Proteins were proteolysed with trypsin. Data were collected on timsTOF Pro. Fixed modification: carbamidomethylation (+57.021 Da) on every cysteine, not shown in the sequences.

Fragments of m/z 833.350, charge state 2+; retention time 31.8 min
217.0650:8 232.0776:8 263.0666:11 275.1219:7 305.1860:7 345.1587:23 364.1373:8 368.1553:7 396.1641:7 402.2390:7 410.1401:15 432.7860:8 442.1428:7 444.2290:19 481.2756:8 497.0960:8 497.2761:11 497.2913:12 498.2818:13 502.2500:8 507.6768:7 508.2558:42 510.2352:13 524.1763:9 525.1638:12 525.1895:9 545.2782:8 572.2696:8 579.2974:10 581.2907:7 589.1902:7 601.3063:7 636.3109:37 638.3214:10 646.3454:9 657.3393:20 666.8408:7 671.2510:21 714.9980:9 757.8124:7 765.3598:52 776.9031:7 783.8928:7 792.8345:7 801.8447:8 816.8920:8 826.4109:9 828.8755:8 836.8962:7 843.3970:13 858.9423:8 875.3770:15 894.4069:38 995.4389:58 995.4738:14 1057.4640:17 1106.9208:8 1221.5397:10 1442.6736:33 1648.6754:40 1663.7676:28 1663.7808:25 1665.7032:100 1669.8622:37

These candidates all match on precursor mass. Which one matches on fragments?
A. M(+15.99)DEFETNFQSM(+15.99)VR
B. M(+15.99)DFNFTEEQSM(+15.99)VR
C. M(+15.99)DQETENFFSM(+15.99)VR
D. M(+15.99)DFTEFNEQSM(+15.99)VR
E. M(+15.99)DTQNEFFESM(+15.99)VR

Candidate B, M(+15.99)DFNFTEEQSM(+15.99)VR.

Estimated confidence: 99%
Ion assignments:
* 995.4389 = y8
* 765.3598 = y6
* 508.2558 = y4
* 894.4069 = y7
* 636.3109 = y5
* 671.2510 = b5
* 410.1401 = b3
* 510.2352 = internal FNFT
* 263.0666 = b2
* 524.1763 = b4